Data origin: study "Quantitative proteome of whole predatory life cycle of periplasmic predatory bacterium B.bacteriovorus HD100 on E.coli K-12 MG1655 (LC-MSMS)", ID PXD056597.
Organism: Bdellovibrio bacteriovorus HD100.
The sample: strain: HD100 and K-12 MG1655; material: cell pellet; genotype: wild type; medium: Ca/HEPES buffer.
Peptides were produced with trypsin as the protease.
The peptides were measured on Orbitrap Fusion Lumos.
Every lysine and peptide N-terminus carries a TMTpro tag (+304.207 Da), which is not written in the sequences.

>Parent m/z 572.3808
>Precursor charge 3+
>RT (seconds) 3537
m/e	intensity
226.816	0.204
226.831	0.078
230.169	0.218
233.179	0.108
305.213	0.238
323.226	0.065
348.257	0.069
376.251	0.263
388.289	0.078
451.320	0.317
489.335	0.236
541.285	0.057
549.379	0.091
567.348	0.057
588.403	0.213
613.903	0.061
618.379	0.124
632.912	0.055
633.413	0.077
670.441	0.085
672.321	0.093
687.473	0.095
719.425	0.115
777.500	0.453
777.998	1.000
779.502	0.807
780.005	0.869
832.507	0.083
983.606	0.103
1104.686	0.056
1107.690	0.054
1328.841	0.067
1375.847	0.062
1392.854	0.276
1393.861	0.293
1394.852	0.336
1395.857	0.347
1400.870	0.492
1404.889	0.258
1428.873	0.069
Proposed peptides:
  ALETLKK, 0.95
Theoretical neutral mass: 1714.1174 Da
Share of listed intensity explained: 21%
Bond coverage: 6 of 6
Species: Bdellovibrio bacteriovorus
Stretches of unproven order: none
Marked peaks: 305.213 = tag ion; 348.257 = a1; 376.251 = b1; 451.320 = y1; 489.335 = b2; 549.379 = y4²⁺; 613.903 = y5²⁺; 618.379 = b3; 632.912 = b6²⁺; 633.413 = b6²⁺+i; 670.441 = y6²⁺; 719.425 = b4; 832.507 = b5